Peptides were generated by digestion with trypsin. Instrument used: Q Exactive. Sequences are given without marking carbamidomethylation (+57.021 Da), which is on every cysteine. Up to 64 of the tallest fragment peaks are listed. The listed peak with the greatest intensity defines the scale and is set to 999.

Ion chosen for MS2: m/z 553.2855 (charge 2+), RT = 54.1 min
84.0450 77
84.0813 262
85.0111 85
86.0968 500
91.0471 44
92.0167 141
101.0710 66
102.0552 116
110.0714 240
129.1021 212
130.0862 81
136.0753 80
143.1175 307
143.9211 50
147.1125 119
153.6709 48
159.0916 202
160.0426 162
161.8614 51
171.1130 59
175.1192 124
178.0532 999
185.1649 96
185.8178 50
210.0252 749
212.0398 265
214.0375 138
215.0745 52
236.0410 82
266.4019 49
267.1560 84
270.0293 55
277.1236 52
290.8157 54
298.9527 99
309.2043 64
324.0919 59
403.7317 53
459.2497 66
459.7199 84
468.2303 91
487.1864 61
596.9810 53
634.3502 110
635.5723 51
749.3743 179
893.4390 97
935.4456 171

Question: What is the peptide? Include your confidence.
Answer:
#1 GIWDTTEKR (prob. 0.98)

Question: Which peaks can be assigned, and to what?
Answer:
Imm-E-H2O: 84.0450
Imm-K-NH3: 84.0813
Imm-L/I: 86.0968
Imm-E: 102.0552
a2+: 143.1175
Imm-W: 159.0916
b2+: 171.1130
y1+: 175.1192
y4++: 267.1560
y7-NH3++: 459.7199
y7++: 468.2303
y5+: 634.3502
y6+: 749.3743
y7+: 935.4456

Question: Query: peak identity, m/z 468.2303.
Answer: m/z 468.2303 is labelled y7++, which refers to the last 7 residues (WDTTEKR), charge 2+.

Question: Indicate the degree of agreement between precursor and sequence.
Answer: Using the theoretical m/z of 553.2855, one obtains an error of +0.1 ppm.